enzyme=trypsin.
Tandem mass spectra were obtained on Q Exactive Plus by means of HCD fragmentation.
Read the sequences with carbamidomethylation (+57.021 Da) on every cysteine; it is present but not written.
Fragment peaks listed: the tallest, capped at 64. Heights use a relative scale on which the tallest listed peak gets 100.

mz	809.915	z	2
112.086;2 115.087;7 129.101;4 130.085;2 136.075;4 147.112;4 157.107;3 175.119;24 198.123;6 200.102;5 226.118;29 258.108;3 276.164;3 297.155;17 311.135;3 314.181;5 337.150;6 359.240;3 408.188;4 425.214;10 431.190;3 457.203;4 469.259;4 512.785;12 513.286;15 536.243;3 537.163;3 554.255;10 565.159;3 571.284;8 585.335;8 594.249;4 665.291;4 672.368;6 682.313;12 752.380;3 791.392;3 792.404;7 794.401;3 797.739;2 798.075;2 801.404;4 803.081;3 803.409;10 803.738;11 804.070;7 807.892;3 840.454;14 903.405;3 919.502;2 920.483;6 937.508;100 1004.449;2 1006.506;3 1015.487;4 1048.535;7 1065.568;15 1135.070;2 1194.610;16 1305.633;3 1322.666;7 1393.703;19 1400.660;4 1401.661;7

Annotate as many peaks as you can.
112.086 (imm(R-NH3)), 157.107 (y(1)-H2O), 175.119 (y(1)), 198.123 (a(2)), 200.102 (int(QA)), 226.118 (b(2)), 258.108 (int(QE)), 297.155 (b(3)), 359.240 (y(3)), 408.188 (b(4)-NH3), 425.214 (b(4)), 457.203 (int(QAQE)), 469.259 (y(9)++), 536.243 (b(5)-H2O), 554.255 (b(5)), 585.335 (y(5)), 665.291 (b(6)-NH3), 672.368 (y(6)), 682.313 (b(6)), 752.380 (y(14)-H2O++), 801.404 (parent-NH3++), 840.454 (y(8)), 919.502 (y(9)-H2O), 920.483 (y(9)-NH3), 937.508 (y(9)), 1048.535 (y(10)-NH3), 1065.568 (y(10)), 1194.610 (y(11)), 1305.633 (y(12)-NH3), 1322.666 (y(12)), 1393.703 (y(13))

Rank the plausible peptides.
{"PQAQEQPPASPEALR": "very strong"}

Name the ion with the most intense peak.
The peak at m/z 937.508 is the ion y(9), which here means the last 9 residues (PPASPEALR), charge 1+.

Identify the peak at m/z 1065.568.
The ion at m/z 1065.568 is y(10), corresponding to the last 10 residues (QPPASPEALR), charge 1+.

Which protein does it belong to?
Proline dehydrogenase 1, mitochondrial (Prodh, Q9WU79), residues 23 to 37.

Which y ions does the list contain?
y1, y3, y5, y6, y8, y9, y10, y11, y12 and y13.